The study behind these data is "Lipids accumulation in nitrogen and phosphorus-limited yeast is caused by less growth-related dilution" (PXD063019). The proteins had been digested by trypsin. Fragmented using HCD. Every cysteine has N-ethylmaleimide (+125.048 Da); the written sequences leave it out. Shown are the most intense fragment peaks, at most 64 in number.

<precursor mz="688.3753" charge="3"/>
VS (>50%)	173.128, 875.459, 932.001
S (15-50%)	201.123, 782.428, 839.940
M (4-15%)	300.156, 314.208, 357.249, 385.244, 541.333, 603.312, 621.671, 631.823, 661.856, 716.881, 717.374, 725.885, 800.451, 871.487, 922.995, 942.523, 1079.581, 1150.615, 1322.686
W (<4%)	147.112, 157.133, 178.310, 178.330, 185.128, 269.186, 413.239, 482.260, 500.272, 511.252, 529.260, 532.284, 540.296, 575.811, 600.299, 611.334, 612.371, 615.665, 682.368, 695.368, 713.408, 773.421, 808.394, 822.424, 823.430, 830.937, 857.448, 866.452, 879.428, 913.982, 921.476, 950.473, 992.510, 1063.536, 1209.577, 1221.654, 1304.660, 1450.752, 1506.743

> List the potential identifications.
SILADIQTAAHAASTAPSPLK
Match confidence: confident
Next best: nothing close

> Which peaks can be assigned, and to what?
y1 = 147.112 | int(LA-CO) = 157.133 | a2 = 173.128 | int(LA) = 185.128 | b2 = 201.123 | int(LAD) = 300.156 | b3 = 314.208 | y3 = 357.249 | b4 = 385.244 | int(ILAD) = 413.239 | b5-H2O = 482.260 | b5 = 500.272 | y11++ = 540.296 | y5 = 541.333 | y12++ = 575.811 | y13++ = 611.334 | y6 = 612.371 | y19+++ = 621.671 | y14++ = 661.856 | precursor-H2O+++ = 682.368 | y15-H2O++ = 716.881 | b15-H2O++ = 717.374 | y15++ = 725.885 | y16-H2O++ = 773.421 | y16++ = 782.428 | y8 = 800.451 | y17-H2O++ = 830.937 | y17++ = 839.940 | y18-H2O++ = 866.452 | y9 = 871.487 | y18++ = 875.459 | y19-H2O++ = 922.995 | y19++ = 932.001 | y10 = 942.523 | y11 = 1079.581 | y12 = 1150.615 | y13 = 1221.654 | y15 = 1450.752